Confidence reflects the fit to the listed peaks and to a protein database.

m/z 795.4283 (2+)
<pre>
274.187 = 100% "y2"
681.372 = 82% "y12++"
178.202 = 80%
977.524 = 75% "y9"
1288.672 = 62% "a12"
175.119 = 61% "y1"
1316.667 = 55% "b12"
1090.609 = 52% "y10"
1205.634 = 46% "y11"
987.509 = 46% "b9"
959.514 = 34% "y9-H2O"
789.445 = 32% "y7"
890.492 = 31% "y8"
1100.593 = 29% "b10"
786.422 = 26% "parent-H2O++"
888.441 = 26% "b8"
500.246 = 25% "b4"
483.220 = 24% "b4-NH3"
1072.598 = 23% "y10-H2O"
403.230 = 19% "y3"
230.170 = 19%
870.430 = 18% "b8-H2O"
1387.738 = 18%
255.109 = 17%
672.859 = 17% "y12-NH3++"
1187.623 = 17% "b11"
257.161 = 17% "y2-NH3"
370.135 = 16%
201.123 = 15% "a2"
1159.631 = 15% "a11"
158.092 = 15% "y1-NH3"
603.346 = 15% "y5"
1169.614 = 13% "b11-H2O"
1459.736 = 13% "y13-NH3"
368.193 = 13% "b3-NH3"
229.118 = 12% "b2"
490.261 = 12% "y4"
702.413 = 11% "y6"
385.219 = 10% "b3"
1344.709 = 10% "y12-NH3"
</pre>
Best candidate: LDRDLSTSVLSEVR - secure, 99%
Formula: C66H116N20O25; Calculated monoisotopic mass: 1588.8420 Da; Precursor mass error: -0.0 ppm; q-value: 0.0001; Order taken from the database: L1-D2

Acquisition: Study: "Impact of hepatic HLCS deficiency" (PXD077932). This sample is of Mus musculus origin. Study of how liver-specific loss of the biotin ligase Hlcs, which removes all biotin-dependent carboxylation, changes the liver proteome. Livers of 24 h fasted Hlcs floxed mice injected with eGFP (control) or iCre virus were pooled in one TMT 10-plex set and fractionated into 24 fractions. The proteins had been digested by trypsin. MS/MS on Orbitrap Fusion Lumos, fragmentation by HCD.